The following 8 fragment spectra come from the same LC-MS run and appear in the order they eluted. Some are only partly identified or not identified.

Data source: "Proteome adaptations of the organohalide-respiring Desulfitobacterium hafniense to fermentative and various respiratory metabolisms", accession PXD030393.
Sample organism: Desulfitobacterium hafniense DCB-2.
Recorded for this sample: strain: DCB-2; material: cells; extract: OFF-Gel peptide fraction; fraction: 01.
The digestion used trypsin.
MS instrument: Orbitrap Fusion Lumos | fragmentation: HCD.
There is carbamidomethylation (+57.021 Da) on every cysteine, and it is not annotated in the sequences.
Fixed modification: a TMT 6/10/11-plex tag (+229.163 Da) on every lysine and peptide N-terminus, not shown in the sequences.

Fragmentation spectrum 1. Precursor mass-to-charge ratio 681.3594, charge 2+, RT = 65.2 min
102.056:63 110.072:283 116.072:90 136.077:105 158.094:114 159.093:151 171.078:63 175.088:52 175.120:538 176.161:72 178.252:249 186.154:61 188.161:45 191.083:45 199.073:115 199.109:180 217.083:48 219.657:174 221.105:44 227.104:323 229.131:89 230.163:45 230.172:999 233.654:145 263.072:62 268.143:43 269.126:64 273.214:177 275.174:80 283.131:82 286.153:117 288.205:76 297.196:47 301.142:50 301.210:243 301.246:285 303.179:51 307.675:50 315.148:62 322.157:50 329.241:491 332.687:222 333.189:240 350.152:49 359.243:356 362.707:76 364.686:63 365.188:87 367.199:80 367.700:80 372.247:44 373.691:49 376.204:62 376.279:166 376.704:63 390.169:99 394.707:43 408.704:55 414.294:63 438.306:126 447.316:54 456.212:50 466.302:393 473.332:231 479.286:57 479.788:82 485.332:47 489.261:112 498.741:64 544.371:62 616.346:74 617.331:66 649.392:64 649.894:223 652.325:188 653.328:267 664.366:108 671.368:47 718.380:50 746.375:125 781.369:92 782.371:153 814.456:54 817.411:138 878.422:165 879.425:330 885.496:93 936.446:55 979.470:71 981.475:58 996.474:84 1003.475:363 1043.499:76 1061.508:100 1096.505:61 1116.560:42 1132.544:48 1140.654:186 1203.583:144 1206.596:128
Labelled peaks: 102.056 = imm(E), 158.094 = y1-NH3+, 159.093 = imm(W), 175.120 = y1+, 229.131 = y2-NH3+, 230.172 = intact tag, 273.214 = a1+, 301.210 = b1+, 359.243 = y3+, 364.686 = y7-NH3++, 616.346 = y6+, 617.331 = b3+, 718.380 = a4+, 746.375 = b4+, 817.411 = b5+, 1003.475 = b7+, 1043.499 = y9-H2O+, 1061.508 = y9+, 1116.560 = b8+
Leading candidate: AW(+15.99)NEAADLAR
Conf.: 75%

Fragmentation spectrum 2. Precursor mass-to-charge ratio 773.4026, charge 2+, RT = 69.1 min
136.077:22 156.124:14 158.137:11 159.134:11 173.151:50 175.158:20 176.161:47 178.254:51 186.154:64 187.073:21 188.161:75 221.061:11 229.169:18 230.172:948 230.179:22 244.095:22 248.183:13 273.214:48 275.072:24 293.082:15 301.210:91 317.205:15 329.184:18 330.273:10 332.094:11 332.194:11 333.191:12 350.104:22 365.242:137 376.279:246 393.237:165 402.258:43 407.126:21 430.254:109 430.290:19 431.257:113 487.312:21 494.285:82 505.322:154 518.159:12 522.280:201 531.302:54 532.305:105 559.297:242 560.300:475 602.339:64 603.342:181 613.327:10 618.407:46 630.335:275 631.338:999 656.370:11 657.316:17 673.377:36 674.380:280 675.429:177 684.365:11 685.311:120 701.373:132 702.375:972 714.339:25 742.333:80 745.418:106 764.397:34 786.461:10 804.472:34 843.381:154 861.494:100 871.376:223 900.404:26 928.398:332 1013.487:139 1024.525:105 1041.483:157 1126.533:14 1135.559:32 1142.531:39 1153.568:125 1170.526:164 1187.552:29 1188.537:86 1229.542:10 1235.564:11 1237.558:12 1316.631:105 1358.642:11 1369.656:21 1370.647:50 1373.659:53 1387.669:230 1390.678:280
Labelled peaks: 136.077 = imm(Y), 230.172 = intact tag, 244.095 = int(GEG), 332.094 = int(EM(+31.99)G-H2O), 350.104 = int(EM(+31.99)G), 365.242 = a1+, 376.279 = y1+, 393.237 = b1+, 407.126 = int(M(+31.99)GEG), 487.312 = y2-H2O+, 494.285 = a2+, 505.322 = y2+, 522.280 = b2+, 618.407 = y3+, 657.316 = a3+, 675.429 = y4+, 685.311 = b3+, 714.339 = a4+, 742.333 = b4+, 764.397 = precursor-H2O++, 786.461 = y5-H2O+, 804.472 = y5+, 843.381 = a5+, 861.494 = y6+, 871.376 = b5+, 900.404 = a6+, 928.398 = b6+, 1013.487 = a7+, 1024.525 = y7+, 1041.483 = b7+, 1135.559 = y8-H2O+, 1142.531 = a8+, 1153.568 = y8+, 1170.526 = b8+
Leading candidate: YEM(+31.99)GEGIEK
Conf.: 90%
Modified residues: dioxidation on M3
Backbone bonds with an ion: 8 of 8
From protein: Elongation factor Ts (tsf, B8FRG4)
Protein positions: 194-202

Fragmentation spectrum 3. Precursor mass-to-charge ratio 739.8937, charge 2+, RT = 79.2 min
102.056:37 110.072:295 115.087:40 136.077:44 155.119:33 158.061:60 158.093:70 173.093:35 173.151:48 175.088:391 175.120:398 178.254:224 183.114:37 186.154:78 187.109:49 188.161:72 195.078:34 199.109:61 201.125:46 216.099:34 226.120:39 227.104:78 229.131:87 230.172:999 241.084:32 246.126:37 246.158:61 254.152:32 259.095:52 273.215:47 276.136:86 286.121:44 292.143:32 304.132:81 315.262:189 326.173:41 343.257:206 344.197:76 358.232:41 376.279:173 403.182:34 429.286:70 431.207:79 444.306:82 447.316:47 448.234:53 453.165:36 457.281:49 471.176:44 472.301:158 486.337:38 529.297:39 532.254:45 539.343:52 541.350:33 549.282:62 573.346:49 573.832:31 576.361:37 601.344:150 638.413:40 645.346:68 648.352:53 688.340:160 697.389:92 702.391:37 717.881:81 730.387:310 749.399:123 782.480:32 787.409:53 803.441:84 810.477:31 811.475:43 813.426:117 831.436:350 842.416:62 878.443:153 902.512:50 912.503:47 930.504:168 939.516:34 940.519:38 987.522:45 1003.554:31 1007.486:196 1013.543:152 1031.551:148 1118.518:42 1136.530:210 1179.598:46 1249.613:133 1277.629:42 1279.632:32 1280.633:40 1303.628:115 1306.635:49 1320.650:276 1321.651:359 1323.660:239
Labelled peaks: 102.056 = imm(E), 158.093 = y1-NH3+, 175.120 = y1+, 229.131 = y2-NH3+, 230.172 = intact tag, 246.158 = y2+, 315.262 = a1+, 343.257 = b1+, 431.207 = y3-NH3+, 444.306 = a2+, 448.234 = y3+, 472.301 = b2+, 532.254 = y4-NH3+, 549.282 = y4+, 573.346 = a3+, 601.344 = b3+, 648.352 = y5+, 702.391 = a4+, 730.387 = b4+, 749.399 = y6+, 803.441 = a5+, 813.426 = b5-H2O+, 831.436 = b5+, 878.443 = y7+, 902.512 = a6+, 930.504 = b6+, 1003.554 = a7+, 1007.486 = y8+, 1013.543 = b7-H2O+, 1031.551 = b7+, 1118.518 = y9-H2O+, 1136.530 = y9+
Leading candidate: LEEETVTW(+15.99)AR
Conf.: 90%
Modified residues: oxidation on W8
Backbone bonds with an ion: 9 of 9
From protein: 1,4-dihydroxy-2-naphthoyl-CoA synthase (menB, B8FTZ0)
Protein positions: 204-213

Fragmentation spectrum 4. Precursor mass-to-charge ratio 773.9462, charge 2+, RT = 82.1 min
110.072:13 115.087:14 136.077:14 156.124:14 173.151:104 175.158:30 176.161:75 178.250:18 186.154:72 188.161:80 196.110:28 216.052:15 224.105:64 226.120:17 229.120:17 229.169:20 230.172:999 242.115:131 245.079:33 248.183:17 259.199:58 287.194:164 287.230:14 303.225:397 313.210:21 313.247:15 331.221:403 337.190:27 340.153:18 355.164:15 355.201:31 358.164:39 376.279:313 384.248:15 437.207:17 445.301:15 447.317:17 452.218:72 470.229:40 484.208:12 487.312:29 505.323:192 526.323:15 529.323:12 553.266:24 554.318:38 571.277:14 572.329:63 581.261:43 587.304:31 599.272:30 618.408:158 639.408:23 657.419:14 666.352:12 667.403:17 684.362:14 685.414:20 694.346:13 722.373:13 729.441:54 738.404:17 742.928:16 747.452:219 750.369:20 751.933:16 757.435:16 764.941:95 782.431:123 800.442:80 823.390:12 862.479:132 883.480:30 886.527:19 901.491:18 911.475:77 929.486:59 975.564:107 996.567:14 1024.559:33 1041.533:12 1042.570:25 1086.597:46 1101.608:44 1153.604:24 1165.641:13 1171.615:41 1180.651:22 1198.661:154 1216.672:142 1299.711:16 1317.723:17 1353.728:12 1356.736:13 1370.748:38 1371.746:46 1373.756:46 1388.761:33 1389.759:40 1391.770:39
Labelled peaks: 229.120 = int(LD), 230.172 = intact tag, 242.115 = int(P(+15.99)Q), 245.079 = int(DE), 303.225 = a1+, 331.221 = b1+, 340.153 = int(LDE-H2O), 355.201 = int(P(+15.99)QL), 358.164 = int(LDE), 376.279 = y1+, 470.229 = int(P(+15.99)QLD), 487.312 = y2-H2O+, 505.323 = y2+, 554.318 = b3-H2O+, 572.329 = b3+, 599.272 = int(P(+15.99)QLDE), 618.408 = y3+, 657.419 = a4+, 667.403 = b4-H2O+, 685.414 = b4+, 729.441 = y4-H2O+, 747.452 = y4+, 764.941 = precursor-H2O++, 782.431 = b5-H2O+, 800.442 = b5+, 862.479 = y5+, 901.491 = a6+, 911.475 = b6-H2O+, 929.486 = b6+, 975.564 = y6+, 1024.559 = b7-H2O+, 1042.570 = b7+, 1086.597 = y7-NH3+, 1153.604 = b8-H2O+, 1171.615 = b8+, 1198.661 = y8-H2O+, 1216.672 = y8+
Leading candidate: TP(+15.99)QLDELEK
Conf.: 75%

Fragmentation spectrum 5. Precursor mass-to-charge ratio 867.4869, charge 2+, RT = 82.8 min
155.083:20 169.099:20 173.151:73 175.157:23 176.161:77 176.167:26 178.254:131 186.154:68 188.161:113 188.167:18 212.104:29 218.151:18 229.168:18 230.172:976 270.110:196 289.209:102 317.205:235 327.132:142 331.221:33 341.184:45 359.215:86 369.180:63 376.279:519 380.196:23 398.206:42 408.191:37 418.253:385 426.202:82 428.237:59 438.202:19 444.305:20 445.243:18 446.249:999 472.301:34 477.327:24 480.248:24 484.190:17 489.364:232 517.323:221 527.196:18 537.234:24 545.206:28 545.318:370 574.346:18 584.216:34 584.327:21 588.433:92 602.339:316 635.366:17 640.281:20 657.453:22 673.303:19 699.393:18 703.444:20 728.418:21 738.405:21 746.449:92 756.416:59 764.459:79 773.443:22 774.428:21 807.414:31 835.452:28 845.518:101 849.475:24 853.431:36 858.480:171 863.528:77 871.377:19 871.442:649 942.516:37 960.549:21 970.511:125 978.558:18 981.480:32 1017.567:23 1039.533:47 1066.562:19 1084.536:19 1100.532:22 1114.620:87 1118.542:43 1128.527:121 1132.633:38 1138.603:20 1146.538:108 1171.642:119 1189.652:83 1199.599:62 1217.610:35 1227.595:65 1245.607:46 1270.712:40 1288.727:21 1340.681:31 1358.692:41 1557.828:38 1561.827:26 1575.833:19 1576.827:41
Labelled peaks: none made
Leading candidate: none found

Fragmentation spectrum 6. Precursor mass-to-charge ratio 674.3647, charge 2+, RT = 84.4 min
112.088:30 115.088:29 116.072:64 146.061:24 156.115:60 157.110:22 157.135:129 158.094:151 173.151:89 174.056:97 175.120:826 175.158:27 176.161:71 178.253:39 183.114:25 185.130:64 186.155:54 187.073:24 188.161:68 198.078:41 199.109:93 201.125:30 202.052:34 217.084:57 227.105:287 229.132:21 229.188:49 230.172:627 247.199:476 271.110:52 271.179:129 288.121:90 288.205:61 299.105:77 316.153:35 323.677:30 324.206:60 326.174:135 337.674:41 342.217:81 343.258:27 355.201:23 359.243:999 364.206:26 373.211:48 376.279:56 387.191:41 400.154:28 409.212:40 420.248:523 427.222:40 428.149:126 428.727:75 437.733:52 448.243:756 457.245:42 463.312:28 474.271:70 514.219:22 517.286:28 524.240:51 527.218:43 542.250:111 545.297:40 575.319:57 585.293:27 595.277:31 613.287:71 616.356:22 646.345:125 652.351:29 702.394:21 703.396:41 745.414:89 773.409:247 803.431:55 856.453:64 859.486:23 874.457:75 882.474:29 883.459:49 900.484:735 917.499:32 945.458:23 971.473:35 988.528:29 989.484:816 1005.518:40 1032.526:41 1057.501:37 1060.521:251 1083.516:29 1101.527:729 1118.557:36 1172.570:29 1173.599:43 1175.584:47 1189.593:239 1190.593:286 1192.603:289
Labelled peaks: 112.088 = imm(R-NH3), 157.110 = y1-H2O+, 157.135 = int(AI-CO), 158.094 = y1-NH3+, 175.120 = y1+, 183.114 = int(VT-H2O), 185.130 = int(AI), 187.073 = int(DA), 199.109 = int(PE-CO), 201.125 = int(VT), 217.084 = int(TD), 227.105 = int(PE), 230.172 = intact tag, 271.179 = y2-NH3+, 288.121 = int(TDA), 288.205 = y2+, 316.153 = int(VTD), 326.174 = int(PEV), 342.217 = y3-NH3+, 359.243 = y3+, 387.191 = int(VTDA), 420.248 = a1+, 427.222 = int(PEVT), 448.243 = b1+, 457.245 = y4-NH3+, 474.271 = y4+, 542.250 = int(PEVTD), 545.297 = b2+, 575.319 = y5+, 613.287 = int(PEVTDA), 646.345 = a3+, 745.414 = a4+, 773.409 = b4+, 803.431 = y7+, 856.453 = b5-H2O+, 874.457 = b5+, 882.474 = y8-H2O+, 883.459 = y8-NH3+, 900.484 = y8+, 971.473 = b6-H2O+, 989.484 = b6+, 1032.526 = a7+, 1060.521 = b7+, 1173.599 = b8+
Leading candidate: W(+31.99)PEVTDAIR
Conf.: 90%
Modified residues: dioxidation on W1
Backbone bonds with an ion: 7 of 8
From protein: Sulfite reductase, dissimilatory-type beta subunit (Dhaf_0253, B8G0Q2)
Protein positions: 285-293

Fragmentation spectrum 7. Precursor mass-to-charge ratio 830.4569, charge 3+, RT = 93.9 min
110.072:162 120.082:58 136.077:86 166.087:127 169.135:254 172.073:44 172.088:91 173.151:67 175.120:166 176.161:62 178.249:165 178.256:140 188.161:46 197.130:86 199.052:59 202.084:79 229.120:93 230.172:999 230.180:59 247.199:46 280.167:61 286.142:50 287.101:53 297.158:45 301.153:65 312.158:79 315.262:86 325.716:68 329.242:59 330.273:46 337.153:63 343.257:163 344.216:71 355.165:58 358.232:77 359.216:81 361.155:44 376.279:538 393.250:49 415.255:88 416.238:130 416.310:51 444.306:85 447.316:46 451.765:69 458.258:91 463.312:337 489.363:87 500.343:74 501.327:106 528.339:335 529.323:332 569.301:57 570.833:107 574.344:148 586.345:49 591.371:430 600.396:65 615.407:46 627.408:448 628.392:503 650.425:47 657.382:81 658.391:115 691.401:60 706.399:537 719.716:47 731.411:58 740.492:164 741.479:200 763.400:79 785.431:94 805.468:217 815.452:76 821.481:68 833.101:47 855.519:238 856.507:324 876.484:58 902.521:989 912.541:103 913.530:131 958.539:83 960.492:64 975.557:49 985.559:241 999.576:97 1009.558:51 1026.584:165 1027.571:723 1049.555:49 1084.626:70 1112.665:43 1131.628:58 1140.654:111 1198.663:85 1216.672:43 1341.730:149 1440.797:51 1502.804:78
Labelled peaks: 169.135 = int(PV-CO), 172.073 = int(GN), 197.130 = int(PV), 202.084 = int(SN), 229.120 = int(LD), 230.172 = intact tag, 286.142 = int(LDG), 287.101 = int(DGN), 301.153 = int(SNV), 312.158 = int(PVD), 359.216 = b1+, 361.155 = int(NVM(+15.99)), 376.279 = y1+, 416.238 = b2+, 451.765 = y6++, 463.312 = y2+, 501.327 = a3+, 529.323 = b3+, 574.344 = y3-NH3+, 591.371 = y3+, 600.396 = a4+, 628.392 = b4+, 706.399 = y4+, 741.479 = b5+, 805.468 = y5+, 856.507 = b6+, 902.521 = y6+, 913.530 = b7+, 985.559 = y7-CH4SO+, 999.576 = a8+, 1009.558 = b8-H2O+, 1027.571 = b8+, 1049.555 = y7+, 1084.626 = y8-CH4SO+, 1112.665 = a9+, 1140.654 = b9+, 1341.730 = b11+, 1440.797 = b12+
Leading candidate: Q(+0.98)GIVLDGNLSNVM(+15.99)PVDQSK
Conf.: 90%
Not ruled out: QGIVLDGN(+0.98)LSNVM(+15.99)PVDQSK (5%)
The fragments leave the site open.
Modified residues: deamidation on Q1 and oxidation on M13
Backbone bonds with an ion: 17 of 18
From protein: Hydrogen:quinone oxidoreductase (Dhaf_2742, B8FWF6)
Protein positions: 279-297

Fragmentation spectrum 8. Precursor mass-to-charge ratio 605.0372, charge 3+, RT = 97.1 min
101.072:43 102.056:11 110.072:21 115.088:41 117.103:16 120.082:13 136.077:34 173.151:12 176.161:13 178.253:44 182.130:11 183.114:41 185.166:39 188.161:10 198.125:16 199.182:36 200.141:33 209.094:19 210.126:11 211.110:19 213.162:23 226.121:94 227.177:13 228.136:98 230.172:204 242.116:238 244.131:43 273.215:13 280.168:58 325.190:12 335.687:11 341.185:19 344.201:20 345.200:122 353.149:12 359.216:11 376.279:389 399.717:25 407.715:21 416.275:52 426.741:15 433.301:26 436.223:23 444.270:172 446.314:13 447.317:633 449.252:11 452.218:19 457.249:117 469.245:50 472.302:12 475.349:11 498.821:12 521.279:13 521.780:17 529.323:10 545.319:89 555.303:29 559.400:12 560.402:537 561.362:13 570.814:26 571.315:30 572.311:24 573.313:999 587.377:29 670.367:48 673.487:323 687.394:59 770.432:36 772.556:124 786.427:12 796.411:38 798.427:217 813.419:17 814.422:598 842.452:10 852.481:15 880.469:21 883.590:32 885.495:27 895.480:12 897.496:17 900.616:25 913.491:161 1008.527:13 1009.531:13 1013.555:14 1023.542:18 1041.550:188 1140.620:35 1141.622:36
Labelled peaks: none made
Leading candidate: no reliable match